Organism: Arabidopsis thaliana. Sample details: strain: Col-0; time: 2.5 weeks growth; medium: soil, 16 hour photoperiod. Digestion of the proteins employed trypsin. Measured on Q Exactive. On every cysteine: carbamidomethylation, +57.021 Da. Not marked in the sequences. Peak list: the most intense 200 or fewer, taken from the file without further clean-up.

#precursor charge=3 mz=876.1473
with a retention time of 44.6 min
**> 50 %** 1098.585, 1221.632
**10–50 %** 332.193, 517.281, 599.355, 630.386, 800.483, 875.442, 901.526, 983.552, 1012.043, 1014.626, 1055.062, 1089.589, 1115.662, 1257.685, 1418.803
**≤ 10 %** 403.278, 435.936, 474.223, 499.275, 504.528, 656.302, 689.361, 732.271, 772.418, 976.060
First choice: LAFVSSAGAFEKW[+15.9949]TTLTGLLEQLK
Confidence: tentative, 40%
Competing matches: another sequence or form - tentative, 60%
Observed mass: 2625.420 Da
Annotation: 1098.59 y20^2; 1221.63 y22^2; 1055.06 y19^2; 332.19 b3; 1418.80 y12; 901.53 y8; 800.48 y7; 1089.59 y20-18^2; 1014.63 y9; 1115.66 y10; 630.39 y5